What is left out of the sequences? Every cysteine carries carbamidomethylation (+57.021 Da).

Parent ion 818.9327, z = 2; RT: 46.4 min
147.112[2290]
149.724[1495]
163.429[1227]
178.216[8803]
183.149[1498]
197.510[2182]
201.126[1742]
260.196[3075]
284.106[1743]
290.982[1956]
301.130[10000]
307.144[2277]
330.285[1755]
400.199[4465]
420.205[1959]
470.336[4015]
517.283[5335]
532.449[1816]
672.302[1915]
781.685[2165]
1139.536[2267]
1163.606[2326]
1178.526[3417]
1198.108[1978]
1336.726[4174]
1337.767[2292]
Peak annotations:
mz,ion
147.112,y1
260.196,y2
301.130,b2
400.199,b3
470.336,y4
1336.726,y12
Likeliest peptide: YHVMANHNSLPILK 90%
Calculated mass: 1635.8555 Da | Precursor error: -2.9 ppm | Share of listed intensity explained: 36% | Bond coverage: 5 of 13 | From protein: Zinc finger protein 512 (ZNF512, Q96ME7) | Taxon: Homo sapiens | Observed mass: 1635.851 Da | Order taken from the database: Y1-H2, M4-L10, P11-I12

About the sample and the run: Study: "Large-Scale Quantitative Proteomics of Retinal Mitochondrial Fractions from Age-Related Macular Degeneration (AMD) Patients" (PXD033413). Sample from Homo sapiens. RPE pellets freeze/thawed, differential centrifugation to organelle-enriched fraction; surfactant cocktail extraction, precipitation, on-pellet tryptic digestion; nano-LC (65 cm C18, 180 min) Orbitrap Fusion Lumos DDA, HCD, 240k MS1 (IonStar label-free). Protein cleavage by trypsin. The measurements were made on Orbitrap Fusion Lumos.